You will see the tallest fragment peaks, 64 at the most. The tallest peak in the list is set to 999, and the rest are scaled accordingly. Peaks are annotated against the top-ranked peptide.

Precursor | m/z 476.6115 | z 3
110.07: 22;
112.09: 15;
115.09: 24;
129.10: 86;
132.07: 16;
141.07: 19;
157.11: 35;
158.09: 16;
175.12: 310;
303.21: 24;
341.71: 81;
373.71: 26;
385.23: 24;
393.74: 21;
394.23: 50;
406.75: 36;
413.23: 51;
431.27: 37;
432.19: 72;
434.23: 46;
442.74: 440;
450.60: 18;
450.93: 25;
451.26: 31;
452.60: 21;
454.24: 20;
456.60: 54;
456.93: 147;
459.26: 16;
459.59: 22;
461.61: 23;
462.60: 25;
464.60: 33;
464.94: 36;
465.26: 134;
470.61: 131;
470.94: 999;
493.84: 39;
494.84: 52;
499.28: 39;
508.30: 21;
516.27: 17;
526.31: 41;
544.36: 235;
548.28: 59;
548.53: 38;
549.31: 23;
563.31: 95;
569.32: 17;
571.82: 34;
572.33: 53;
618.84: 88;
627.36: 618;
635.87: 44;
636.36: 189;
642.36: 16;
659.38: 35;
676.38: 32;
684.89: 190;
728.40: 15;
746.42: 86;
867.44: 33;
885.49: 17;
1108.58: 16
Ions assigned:
  470.94 p-NH3+++
  627.36 b10++
  442.74 b7++
  175.12 y1
  544.36 y4
  636.36 y10++
  470.61 p-H2O+++
  563.31 b9++
  618.84 b10-NH3++
  746.42 y6
  341.71 b5++
  572.33 y9++
  413.23 b3
  434.23 b7-NH3++
  526.31 b4
  499.28 b8++
  431.27 y3
  659.38 y5
  157.11 y1-H2O
  867.44 b7-NH3
  373.71 y6++
  385.23 b6++
  303.21 y2
  508.30 y8++
  885.49 y7-NH3
  642.36 y5-NH3
  158.09 y1-NH3
  1108.58 b9-NH3
  112.09 imm(R-NH3)
  728.40 y6-H2O
Proposed peptide: RQQLRSDIQKR
Estimated confidence: 99%
Modified residues: none | Chemical formula: C58H106N24O18 | Mass error: +0.7 ppm | Matched intensity: 72%

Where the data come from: The origin of the sample is Homo sapiens. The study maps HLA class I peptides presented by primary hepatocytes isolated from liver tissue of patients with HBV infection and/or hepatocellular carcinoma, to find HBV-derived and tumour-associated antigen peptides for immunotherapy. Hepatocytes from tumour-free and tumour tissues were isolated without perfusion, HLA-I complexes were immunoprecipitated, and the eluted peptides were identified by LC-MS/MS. Experimental condition: extract: HLA-I bound peptides (immunoprecipitation). Proteolytic digestion was not part of the sample preparation. The spectra come from Orbitrap Fusion Lumos, and fragmentation was by HCD.